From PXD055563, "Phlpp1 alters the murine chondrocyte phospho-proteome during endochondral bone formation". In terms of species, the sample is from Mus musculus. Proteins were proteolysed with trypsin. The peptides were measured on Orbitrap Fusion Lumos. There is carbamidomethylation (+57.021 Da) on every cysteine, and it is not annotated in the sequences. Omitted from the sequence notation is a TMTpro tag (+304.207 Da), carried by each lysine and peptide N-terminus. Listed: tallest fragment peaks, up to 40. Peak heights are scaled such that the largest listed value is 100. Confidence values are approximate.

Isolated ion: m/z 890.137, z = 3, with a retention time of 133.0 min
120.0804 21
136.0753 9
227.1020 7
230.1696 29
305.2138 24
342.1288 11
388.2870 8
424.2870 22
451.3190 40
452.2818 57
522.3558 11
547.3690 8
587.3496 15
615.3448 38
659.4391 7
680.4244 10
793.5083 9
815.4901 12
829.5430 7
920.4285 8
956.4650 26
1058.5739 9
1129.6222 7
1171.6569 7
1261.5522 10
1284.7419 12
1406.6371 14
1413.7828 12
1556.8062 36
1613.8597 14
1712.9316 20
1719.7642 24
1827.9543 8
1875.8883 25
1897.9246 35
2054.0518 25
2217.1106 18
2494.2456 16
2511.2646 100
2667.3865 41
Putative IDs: {"FYPEDVAEELIQDITQK, carrying a sodium ion in place of a proton (+21.982 Da) at an undetermined site": 0.90}
Peak labels:
120.0804 21 immonium F
136.0753 9 immonium Y
227.1020 7 PE internal
230.1696 29 n/a
305.2138 24 whole tag
342.1288 11 PED internal
388.2870 8 n/a
424.2870 22 a1
451.3190 40 y1
452.2818 57 b1
522.3558 11 n/a
547.3690 8 n/a
587.3496 15 a2
615.3448 38 b2
659.4391 7 n/a
680.4244 10 y3
793.5083 9 y4
815.4901 12 n/a
829.5430 7 n/a
920.4285 8 n/a
956.4650 26 b5
1058.5739 9 y6
1129.6222 7 n/a
1171.6569 7 y7
1261.5522 10 n/a
1284.7419 12 y8
1406.6371 14 n/a
1413.7828 12 y9
1556.8062 36 n/a
1613.8597 14 y11
1712.9316 20 y12
1719.7642 24 n/a
1827.9543 8 y13
1875.8883 25 b13
1897.9246 35 n/a
2054.0518 25 y15
2217.1106 18 y16
2494.2456 16 n/a
2511.2646 100 n/a
2667.3865 41 n/a